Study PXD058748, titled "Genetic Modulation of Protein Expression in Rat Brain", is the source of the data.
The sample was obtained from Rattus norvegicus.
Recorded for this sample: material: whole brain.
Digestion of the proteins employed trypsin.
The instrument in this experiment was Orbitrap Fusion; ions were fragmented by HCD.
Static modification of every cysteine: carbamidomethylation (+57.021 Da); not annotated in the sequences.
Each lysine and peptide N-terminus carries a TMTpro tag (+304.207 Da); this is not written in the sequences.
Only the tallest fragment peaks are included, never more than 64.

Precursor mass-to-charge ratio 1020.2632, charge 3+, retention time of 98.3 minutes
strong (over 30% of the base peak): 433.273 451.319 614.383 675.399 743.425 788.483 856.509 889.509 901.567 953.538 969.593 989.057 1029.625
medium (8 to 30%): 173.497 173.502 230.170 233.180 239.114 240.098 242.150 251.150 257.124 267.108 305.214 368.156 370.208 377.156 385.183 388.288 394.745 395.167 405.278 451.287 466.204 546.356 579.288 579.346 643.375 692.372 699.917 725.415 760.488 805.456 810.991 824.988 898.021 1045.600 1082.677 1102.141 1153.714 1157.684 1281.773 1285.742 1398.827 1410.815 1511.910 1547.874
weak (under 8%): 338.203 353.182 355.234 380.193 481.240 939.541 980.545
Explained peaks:
451.319  y1+ +K
614.383  y2+ +Y
743.425  y3+ +E
856.509  y4+ +L
969.593  y5+ +L
1082.677  y6+ +L
1153.714  y7+ +A
1281.773  y8+ +Q
1410.815  y9+ +E
1547.874  y10+ +H
433.273  b1+ +Q
546.356  b2+ +L
675.399  b3+ +E
788.483  b4+ +I
901.567  b5+ +L
1029.625  b6+ +Q
1157.684  b7+ +Q
1285.742  b8+ +Q
1398.827  b9+ +L
1511.910  b10+ +L
824.988  b11++ +H
889.509  b12++ +E
953.538  b13++ +Q
989.057  b14++ +A
1045.600  b15++ +L
1102.141  b16++ +L
725.415  y3-H2O+
980.545  b14-NH3++
405.278  a1+
760.488  a4+
239.114  internal HE-CO
242.150  internal LQ
251.150  internal LH
257.124  internal QQ
267.108  internal HE
355.234  internal ILQ
370.208  internal LQQ
377.156  internal HEQ-H2O
380.193  internal LHE
385.183  internal QQQ
395.167  internal HEQ
466.204  internal HEQA
305.214  intact tag
Suggested sequence: QLEILQQQLLHEQALLLEYK
Certainty: confident
Modified residues: only the fixed ones; Share of listed intensity explained: 80%; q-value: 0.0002; Protein: non-specific serine/threonine protein kinase (Tnik, A0A0G2K490); Protein's organism: Rattus norvegicus